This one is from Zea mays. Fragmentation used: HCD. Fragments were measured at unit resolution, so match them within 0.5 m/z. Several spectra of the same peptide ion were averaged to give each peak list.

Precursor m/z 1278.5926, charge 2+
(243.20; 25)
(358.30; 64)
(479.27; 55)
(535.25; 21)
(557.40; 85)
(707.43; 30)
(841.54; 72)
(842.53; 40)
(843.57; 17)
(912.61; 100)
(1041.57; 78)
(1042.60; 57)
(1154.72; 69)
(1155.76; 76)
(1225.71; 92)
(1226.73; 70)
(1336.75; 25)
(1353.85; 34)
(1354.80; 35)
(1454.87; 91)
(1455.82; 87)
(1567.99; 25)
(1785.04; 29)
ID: TMDMMYTDITQALEANGIQANPK
Probability: 0.99
Could also be: none
Modified residues: none
Formula: C107H174N28O38S3
Monoisotopic mass: 2555.1706 Da
Intensity explained: 85%
What each peak is: 912.61 is y9, 1225.71 is y12, 1454.87 is y14, 1455.82 is y14 isotope, 557.40 is y5, 1041.57 is y10, 841.54 is y8, 1226.73 is y12 isotope, 1154.72 is y11, 358.30 is y3, 1042.60 is y10 isotope, 479.27 is b4, 842.53 is y8 isotope, 1354.80 is y13 isotope, 1353.85 is y13, 1567.99 is y15, 1336.75 is y13-NH3